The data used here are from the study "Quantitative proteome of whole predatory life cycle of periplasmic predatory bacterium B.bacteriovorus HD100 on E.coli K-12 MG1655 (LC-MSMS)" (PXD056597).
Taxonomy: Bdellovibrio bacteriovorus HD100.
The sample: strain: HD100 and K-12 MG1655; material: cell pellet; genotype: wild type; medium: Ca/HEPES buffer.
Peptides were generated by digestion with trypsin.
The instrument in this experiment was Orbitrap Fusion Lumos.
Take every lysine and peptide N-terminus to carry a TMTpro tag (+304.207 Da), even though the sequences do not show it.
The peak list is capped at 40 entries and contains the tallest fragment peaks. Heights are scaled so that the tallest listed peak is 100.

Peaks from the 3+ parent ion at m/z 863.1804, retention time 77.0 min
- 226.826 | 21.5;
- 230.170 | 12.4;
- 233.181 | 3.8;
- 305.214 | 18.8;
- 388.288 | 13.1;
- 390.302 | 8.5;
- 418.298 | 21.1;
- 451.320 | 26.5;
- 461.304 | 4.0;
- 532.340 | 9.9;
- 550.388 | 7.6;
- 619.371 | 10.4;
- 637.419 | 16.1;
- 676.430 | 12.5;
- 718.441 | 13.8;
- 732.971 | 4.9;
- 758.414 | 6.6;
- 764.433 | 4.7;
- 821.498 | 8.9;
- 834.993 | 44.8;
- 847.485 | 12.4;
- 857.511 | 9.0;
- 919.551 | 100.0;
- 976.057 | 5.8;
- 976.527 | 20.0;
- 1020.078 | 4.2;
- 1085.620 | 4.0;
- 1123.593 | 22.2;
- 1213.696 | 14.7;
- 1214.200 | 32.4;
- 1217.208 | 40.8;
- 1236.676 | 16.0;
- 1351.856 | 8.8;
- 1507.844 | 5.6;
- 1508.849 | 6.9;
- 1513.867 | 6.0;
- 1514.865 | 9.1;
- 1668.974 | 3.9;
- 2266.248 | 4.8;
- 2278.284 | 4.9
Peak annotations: {"y1 +K": 451.320, "y2 +V": 550.388, "y3 +S": 637.419, "y6 +PGQ": 919.551, "y7 +K": 1351.856, "y7^2+": 676.430, "y8^2+ +I": 732.971, "y14^2+": 1085.620, "b1 +I": 418.298, "b2 +N": 532.340, "b3 +S": 619.371, "b4 +V": 718.441, "b5 +E": 847.485, "b6 +E": 976.527, "b7 +F": 1123.593, "b8 +I": 1236.676, "b9 +K": 1668.974, "b9^2+": 834.993, "b12^2+ +PGQ": 976.057, "y13-NH3^2+": 1020.078, "a1": 390.302, "parent-NH3^3+": 857.511, "tag ion": 305.214}
Assignment: INSVEEFIKPGQSVK (0.99)
Modified residues: only the fixed ones
Monoisotopic mass: 2586.5203 Da
Intensity explained: 67%
Bond coverage: 12 of 14
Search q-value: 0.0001
Taxon: Bdellovibrio bacteriovorus